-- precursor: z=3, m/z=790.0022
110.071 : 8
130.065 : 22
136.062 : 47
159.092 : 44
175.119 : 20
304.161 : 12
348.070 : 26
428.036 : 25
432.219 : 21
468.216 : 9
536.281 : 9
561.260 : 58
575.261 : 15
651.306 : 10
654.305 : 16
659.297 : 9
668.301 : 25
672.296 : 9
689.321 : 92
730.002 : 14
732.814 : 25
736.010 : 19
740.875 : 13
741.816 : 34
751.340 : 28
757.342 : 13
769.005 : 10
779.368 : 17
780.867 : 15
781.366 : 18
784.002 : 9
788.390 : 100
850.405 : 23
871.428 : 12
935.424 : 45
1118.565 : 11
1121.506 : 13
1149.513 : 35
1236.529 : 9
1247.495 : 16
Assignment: LGEVHDGAAT(ph)TDWM(ox)VQEQER - low or LGEVHDGAATT(ph)DWM(ox)VQEQER - very low
Measured neutral mass: 2366.985 Da
What each peak is, assuming the first: y1 (175.12); y2 (304.16); y3 (432.22); y4 (561.26); y5 (689.32); y6 (788.39); y7 (935.42); y7²⁺ (468.22); y8 (1121.51); y9 (1236.53); b5 (536.28); b6 (651.31); b8 (779.37); b9 (850.41); b12 (1247.50); y5-NH3 (672.30); y7-CH4SO (871.43); b12-H3PO4 (1149.51); b12-H3PO4²⁺ (575.26); b13-H3PO4²⁺ (668.30); b14-H3PO4²⁺ (741.82); parent-H3PO4³⁺ (757.34); parent-H2O³⁺ (784.00); H immonium (110.07); W immonium (159.09)

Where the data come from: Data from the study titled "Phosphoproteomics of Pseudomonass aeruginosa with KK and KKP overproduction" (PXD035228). The sample under study is from Pseudomonas aeruginosa PAO1. Sample conditions: strain: PAO1; genotype: overexpression of pfkA-pfkB-pfpC (KKP) from pHERD20T; treatment: L-arabinose induction; medium: LB with ampicillin. The protease used was trypsin. How were the spectra acquired? On Q Exactive HF, using HCD.